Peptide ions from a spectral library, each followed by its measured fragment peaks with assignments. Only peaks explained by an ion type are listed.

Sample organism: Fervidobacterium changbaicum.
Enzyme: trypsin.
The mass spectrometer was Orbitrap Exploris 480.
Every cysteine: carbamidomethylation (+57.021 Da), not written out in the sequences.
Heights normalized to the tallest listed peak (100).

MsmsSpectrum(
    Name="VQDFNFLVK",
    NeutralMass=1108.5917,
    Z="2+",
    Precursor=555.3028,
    mzs=[120.081, 129.102, 130.086, 147.113, 200.140, 211.108, 228.134, 234.124, 244.094, 246.181, 261.158, 262.119, 343.163, 359.264, 375.203, 377.145, 409.188, 496.766, 506.333, 522.270, 524.215, 603.352, 620.376, 767.445, 864.434, 882.472, 993.505, 1010.534],
    intensities=[60, 34, 25, 60, 11, 40, 48, 10, 20, 36, 7, 17, 9, 24, 10, 46, 15, 27, 22, 5, 41, 5, 19, 25, 5, 100, 40, 22],
    annotation=["imm F", "y1-H2O", "y1-NH3", "y1", "a2", "b2-NH3", "b2", "int FN-CO", "int QD", "y2", "int FL", "int FN", "b3", "y3", "int NFL", "int DFN", "int FNF", "y8-H2O++", "y4", "int FNFL", "int DFNF", "y5-NH3", "y5", "y6", "b7", "y7", "y8-NH3", "y8"]
)
Match probability: 0.99

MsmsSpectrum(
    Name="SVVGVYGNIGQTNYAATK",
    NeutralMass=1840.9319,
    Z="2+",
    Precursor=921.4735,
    mzs=[129.102, 130.086, 136.075, 147.112, 157.098, 159.112, 187.107, 226.119, 244.130, 248.160, 256.165, 286.175, 319.198, 325.186, 335.135, 343.197, 390.234, 414.270, 424.256, 442.267, 553.294, 667.344, 768.386, 953.467, 1066.557, 1180.585, 1220.589, 1237.612, 1383.644, 1400.683, 1556.772],
    intensities=[10, 6, 37, 10, 13, 39, 71, 8, 11, 19, 27, 16, 13, 54, 13, 67, 29, 16, 17, 14, 15, 18, 29, 100, 24, 19, 7, 64, 11, 67, 17],
    annotation=["y1-H2O", "y1-NH3", "imm Y", "y1", "int VG", "a2", "b2", "int AAT-H2O", "int AAT", "y2", "int VVG", "b3", "y3", "b4-H2O", "int YGN", "b4", "y4", "a5", "b5-H2O", "b5", "y5", "y6", "y7", "y9", "y10", "y11", "y12-NH3", "y12", "y13-NH3", "y13", "y15"]
)
Match probability: 0.99

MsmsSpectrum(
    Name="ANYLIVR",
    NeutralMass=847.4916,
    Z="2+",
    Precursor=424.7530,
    mzs=[136.076, 157.109, 158.092, 169.061, 175.119, 185.165, 186.087, 199.181, 213.160, 227.175, 249.159, 250.119, 257.160, 274.187, 277.155, 278.113, 321.154, 332.124, 349.149, 370.245, 387.271, 390.240, 445.205, 483.331, 500.355, 663.418, 674.392, 760.438, 777.463],
    intensities=[62, 2, 19, 40, 57, 14, 73, 4, 6, 4, 15, 9, 16, 29, 14, 6, 2, 6, 9, 7, 100, 4, 2, 2, 74, 93, 2, 9, 10],
    annotation=["imm Y", "y1-H2O", "a2", "b2-NH3", "y1", "int IV-CO", "b2", "int LI-CO", "int IV", "int LI", "int YL-CO", "int NY-CO", "y2-NH3", "y2", "int YL", "int NY", "a3", "b3-NH3", "b3", "y3-NH3", "y3", "int YLI", "b4-NH3", "y4-NH3", "y4", "y5", "b6", "y6-NH3", "y6"]
)
Match probability: 0.99

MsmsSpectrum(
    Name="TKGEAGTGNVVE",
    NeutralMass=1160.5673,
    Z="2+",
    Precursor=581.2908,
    mzs=[130.050, 141.066, 148.060, 159.077, 171.149, 172.072, 186.125, 187.071, 199.145, 212.139, 214.119, 229.118, 230.150, 247.129, 258.108, 271.141, 273.120, 315.129, 330.140, 343.165, 372.188, 399.690, 400.186, 408.696, 416.214, 449.226, 458.231, 487.251, 526.266, 645.323, 702.340, 798.374, 816.384, 887.461, 897.441, 898.431, 915.453, 1014.523],
    intensities=[21, 5, 88, 5, 4, 7, 2, 7, 5, 3, 3, 4, 12, 74, 3, 4, 3, 3, 3, 3, 3, 10, 4, 15, 8, 4, 9, 8, 2, 7, 11, 10, 96, 23, 20, 16, 100, 8],
    annotation=["y1-H2O", "int GT-H2O", "y1", "int GT", "int VV-CO", "int GN", "int KG", "int GE", "int VV", "b2-H2O", "int NV", "y2-H2O", "b2", "y2", "int GEA", "int GNV", "int TGN", "int GEAG", "int GTGN", "b8-NH3++", "int TGNV", "b9-H2O++", "b9-NH3++", "b9++", "b4", "b10-H2O++", "b10++", "b5", "b6-H2O", "b7", "b8", "b9-H2O", "b9", "a10", "b10-H2O", "b10-NH3", "b10", "b11"]
)
Match probability: 0.99